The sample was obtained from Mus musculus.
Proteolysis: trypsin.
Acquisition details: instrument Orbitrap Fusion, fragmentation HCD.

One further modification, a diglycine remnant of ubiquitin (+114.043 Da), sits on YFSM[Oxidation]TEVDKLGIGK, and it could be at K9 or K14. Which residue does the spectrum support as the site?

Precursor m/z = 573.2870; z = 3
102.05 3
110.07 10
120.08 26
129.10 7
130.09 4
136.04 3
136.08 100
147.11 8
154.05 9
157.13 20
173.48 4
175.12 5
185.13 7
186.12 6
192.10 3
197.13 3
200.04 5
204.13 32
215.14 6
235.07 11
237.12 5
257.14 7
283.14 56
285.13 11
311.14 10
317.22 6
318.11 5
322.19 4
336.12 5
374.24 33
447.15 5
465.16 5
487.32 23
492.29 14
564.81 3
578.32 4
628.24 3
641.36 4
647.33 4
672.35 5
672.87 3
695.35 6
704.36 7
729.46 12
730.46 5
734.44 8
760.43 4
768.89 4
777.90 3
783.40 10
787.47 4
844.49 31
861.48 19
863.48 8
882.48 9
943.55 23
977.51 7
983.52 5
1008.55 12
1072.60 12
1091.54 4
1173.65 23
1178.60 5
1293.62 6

K9 accounts for y2 at 204.13, y4 at 374.24 and y5 at 487.32, which K14 cannot do. With the modification at K9, the peptide reads YFSM[Oxidation]TEVDK[GG]LGIGK.

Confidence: 99%
Matched peaks: y1 at 147.11, y2 at 204.13, y3 at 317.22, y4 at 374.24, y5 at 487.32, y6 at 729.46, y7 at 844.49, y8 at 943.55, y9 at 1072.60, y10 at 1173.65, y12++ at 704.36, y13++ at 777.90, b2 at 311.14, y1-H2O at 129.10, y1-NH3 at 130.09, y2-H2O at 186.12, y10-H2O++ at 578.32, y12-H2O++ at 695.35, y13-H2O++ at 768.89, b5-H2O at 628.24, a2 at 283.14, internal-SM[Oxidation] at 235.07, internal-SM[Oxidation]TE at 465.16, E immonium at 102.05, F immonium at 120.08, Y immonium at 136.08